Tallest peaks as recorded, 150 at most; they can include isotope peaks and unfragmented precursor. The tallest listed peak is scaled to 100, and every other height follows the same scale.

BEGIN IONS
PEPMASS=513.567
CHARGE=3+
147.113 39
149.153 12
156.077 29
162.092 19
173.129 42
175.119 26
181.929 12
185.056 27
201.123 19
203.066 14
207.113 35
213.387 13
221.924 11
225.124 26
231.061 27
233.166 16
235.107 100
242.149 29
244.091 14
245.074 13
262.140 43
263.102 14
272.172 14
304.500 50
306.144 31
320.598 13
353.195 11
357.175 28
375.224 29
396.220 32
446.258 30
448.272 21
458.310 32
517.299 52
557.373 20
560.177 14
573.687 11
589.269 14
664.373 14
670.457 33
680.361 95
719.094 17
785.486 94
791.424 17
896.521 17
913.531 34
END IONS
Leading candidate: DDEEADAIYAALDK
Confidence: very high
Bonds covered: 7 of 13
Protein match: Pre-mRNA-processing factor 6 (PRPF6, O94906)
Protein positions: 97-110
Organism: Homo sapiens
Measured neutral mass: 1537.679 Da
Residues whose order the peaks leave open: E3-I8
Labelled peaks:
147.113: y1+
203.066: a2+
231.061: b2+
262.140: y2+
306.144: int. YAA
375.224: y3+
446.258: y4+
517.299: y5+
680.361: y6+

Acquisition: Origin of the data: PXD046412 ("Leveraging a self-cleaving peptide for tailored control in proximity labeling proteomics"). In terms of species, the sample is from Homo sapiens. Recorded for this sample: material: cells; extract: streptavidin pull-down of biotinylated proteins. The proteins had been digested by trypsin. Spectrometer: Q Exactive HF. Charge deconvolution was applied to those fragments whose charge was readable.